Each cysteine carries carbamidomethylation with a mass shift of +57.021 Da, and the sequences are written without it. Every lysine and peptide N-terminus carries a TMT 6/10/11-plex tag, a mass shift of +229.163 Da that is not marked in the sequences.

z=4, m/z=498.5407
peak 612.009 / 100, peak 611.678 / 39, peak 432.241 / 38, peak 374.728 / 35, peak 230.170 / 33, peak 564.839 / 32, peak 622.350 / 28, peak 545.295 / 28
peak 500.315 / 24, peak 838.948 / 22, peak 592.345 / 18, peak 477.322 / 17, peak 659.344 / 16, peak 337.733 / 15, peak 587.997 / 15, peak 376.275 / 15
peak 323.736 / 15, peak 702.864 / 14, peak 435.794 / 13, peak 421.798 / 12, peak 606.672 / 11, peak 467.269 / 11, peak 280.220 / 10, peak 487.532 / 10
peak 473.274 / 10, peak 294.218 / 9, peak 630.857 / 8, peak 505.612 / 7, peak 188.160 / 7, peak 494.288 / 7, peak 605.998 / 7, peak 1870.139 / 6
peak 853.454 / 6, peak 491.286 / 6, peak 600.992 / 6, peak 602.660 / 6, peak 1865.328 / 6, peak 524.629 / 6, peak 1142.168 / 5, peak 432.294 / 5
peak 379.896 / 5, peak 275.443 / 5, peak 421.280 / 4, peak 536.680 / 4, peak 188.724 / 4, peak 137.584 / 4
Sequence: KSPVEEDRDTK
Chance of being right: 0.99
Modified residues: only the fixed ones; Chemical formula: C77[13C]12H150N19[15N]3O28; Calculated mass: 1990.1304 Da; Error: +1.7 ppm; Backbone bonds with an ion: 9 of 10; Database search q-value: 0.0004; Neutral mass: 1990.134 Da; Stretches of unproven order: P3-V4
Ions assigned: intact tag 230.170 | b1(2+) 294.218 | b2(2+) 337.733 | y4(2+) 374.728 | y1 376.275 | y5(2+) 432.241 | b4(2+) 435.794 | b8(3+) 467.269 | y2 477.322 | prec-17(4+) 494.288 | b5(2+) 500.315 | b9(3+) 505.612 | b6(2+) 564.839 | y3 592.345 | b7(2+) 622.350 | y9(2+) 659.344 | y10(2+) 702.864

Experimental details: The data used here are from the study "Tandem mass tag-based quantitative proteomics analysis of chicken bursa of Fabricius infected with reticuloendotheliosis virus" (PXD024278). The sample was prepared from Gallus gallus. Proteins were digested with trypsin. Peptides were fragmented with HCD and the spectra were recorded on Q Exactive Plus.